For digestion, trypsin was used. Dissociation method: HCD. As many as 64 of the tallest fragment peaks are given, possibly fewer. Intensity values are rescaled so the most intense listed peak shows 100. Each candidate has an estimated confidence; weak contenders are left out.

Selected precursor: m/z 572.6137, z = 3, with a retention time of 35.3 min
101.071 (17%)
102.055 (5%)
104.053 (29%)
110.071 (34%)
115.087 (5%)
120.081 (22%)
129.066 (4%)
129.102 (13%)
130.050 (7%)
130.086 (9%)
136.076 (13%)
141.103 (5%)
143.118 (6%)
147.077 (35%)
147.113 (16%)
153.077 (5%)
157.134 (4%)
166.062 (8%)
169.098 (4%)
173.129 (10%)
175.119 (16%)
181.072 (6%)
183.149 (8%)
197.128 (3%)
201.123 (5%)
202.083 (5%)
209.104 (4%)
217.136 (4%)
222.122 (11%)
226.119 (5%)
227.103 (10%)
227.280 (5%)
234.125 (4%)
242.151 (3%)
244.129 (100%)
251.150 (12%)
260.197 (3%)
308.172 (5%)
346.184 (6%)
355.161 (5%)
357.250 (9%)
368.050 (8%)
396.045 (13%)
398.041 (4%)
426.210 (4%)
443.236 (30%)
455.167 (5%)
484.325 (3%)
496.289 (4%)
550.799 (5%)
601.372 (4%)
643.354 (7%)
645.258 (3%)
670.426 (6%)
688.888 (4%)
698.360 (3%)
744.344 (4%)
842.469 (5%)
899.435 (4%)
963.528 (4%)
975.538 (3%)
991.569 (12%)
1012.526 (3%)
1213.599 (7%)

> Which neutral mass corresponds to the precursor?
Take the m/z, subtract 1.00728, multiply what remains by 3, and you get 1714.819 Da.

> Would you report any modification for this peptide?
No, there is none to report.

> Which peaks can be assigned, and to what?
147.077 (y1 +Q), 244.129 (y2 +P), 129.066 (b2 +AG), 242.151 (b3 +L), 698.360 (b7), 899.435 (b9 +NS), 1012.526 (b10 +L), 1213.599 (b12 +SN), 130.050 (y1-NH3), 226.119 (y2-H2O), 227.103 (y2-NH3), 355.161 (y3-NH3), 101.071 (a2), 173.129 (int. SL-CO), 201.123 (int. SL), 202.083 (int. NS), 104.053 (Imm-M), 110.071 (Imm-H), 136.076 (Imm-Y)

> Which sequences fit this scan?
AGLGYVHNSLSNMQPQ - high, 99%

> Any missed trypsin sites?
None were missed.

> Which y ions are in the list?
y1 and y2.

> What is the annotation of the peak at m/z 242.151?
m/z 242.151 is labelled b3, which refers to the first 3 residues (AGL), charge 1+.

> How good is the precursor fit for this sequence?
The calculated m/z is 572.6105, so the error is +5.6 ppm.